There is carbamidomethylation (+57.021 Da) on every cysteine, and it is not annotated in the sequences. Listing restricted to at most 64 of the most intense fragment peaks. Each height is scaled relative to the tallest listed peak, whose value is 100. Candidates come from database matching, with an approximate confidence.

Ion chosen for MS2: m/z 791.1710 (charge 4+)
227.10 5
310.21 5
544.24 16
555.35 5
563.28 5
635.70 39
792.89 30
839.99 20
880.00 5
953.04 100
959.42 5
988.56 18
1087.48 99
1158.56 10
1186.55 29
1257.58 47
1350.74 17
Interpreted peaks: 953.04 y19++ | 1087.48 b9+ | 1257.58 b11+ | 635.70 y19+++ | 1186.55 b10+ | 839.99 y17++ | 988.56 y20++ | 544.24 b9++ | 1158.56 a10+ | 959.42 b7+ | 227.10 internal PE | 555.35 y6+ | 310.21 internal PIV
Peptide: YFRSEFEAGVAPESAATLRPDLAKPIVVGA
Confidence in the match: low, 60%

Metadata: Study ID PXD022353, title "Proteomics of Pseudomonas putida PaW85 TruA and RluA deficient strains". The biological material was derived from Pseudomonas putida KT2440. Conditions of this sample: strain: PaW85 (KT2440 isogenic); material: whole cells; genotype: wild type; medium: M9 glucose + casamino acids; time: mid-log phase. Digestion enzyme: trypsin. Instrument | LTQ Orbitrap XL.